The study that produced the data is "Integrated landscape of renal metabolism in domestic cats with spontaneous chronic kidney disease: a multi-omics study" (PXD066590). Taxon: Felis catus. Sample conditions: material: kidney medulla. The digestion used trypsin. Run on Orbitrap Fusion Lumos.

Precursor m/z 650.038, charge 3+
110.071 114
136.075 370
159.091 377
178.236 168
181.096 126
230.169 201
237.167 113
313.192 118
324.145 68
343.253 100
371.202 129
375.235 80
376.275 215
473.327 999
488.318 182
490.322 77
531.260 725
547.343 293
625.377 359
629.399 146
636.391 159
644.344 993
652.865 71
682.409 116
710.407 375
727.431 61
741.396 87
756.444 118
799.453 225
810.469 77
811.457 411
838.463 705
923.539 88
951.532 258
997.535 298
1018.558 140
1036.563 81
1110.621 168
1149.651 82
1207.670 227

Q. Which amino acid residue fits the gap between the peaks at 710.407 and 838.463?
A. Observed 128.056, residue mass 128.059, matched to glutamine (Q).

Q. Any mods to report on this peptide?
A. Modified: yes (a TMT 6/10/11-plex tag on the N-terminus and a TMT 6/10/11-plex tag on K12).

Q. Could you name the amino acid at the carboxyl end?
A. Lysine, symbol K.

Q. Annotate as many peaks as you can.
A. {"y1 +K[TMT6plex]": 376.275, "y2 +P": 473.327, "y2++": 237.167, "y3 +Y": 636.391, "y4 +Y": 799.453, "b1 +[TMT6plex]-L": 343.253, "b2 +F": 490.322, "b3 +G": 547.343, "b4 +Y": 710.407, "b5 +Q": 838.463, "b7 +PT": 1036.563, "b8 +I": 1149.651, "b7-H2O": 1018.558, "a4": 682.409, "a5": 810.469, "imm. Y": 136.075, "whole tag": 230.169}

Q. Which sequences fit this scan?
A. [TMT6plex]-LFGYQPTIYYPK[TMT6plex]
Chance of being right: 99%

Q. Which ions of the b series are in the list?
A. b1, b2, b3, b4, b5, b7 and b8.

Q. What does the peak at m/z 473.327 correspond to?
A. At m/z 473.327 the ion is y2, which denotes the last 2 residues (PK), charge 1+.

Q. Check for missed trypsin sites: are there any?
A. No.